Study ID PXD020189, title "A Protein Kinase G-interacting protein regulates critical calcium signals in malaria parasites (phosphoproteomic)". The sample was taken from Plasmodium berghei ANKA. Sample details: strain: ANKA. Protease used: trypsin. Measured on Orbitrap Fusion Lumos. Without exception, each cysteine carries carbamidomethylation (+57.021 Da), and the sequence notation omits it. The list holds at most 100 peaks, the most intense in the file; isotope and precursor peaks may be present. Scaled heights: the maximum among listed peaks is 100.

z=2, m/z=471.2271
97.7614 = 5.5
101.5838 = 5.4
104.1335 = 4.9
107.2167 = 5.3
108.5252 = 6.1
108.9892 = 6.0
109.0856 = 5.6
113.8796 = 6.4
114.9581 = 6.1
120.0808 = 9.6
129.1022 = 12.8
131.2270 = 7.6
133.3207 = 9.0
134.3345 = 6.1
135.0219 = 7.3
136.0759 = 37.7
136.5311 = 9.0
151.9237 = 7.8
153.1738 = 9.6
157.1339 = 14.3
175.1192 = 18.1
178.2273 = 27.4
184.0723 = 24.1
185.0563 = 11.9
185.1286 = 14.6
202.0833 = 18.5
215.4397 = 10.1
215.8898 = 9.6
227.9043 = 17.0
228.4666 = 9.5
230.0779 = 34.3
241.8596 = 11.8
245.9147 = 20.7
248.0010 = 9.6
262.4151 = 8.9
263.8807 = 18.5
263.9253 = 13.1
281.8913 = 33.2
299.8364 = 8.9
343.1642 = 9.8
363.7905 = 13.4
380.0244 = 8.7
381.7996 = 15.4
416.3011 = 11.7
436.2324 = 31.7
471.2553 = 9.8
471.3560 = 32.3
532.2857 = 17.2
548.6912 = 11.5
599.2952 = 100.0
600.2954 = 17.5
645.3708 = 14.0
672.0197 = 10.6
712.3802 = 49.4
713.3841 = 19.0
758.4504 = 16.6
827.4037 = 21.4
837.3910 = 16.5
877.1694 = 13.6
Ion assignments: 175.12 is y1, 436.23 is y3, 599.30 is y4, 712.38 is y5, 827.40 is y6, 230.08 is b2, 343.16 is b3, 202.08 is a2, 120.08 is immonium F, 136.08 is immonium Y, 600.30 is y4 iso1, 713.38 is y5 iso1
Candidate: NDLYNFR
Estimated confidence: 98%
Theoretical neutral mass: 940.4403 Da
Backbone bonds with an ion: 5 of 6
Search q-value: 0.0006
Organism: Plasmodium berghei
Order not fixed by the main ion series: N5-F6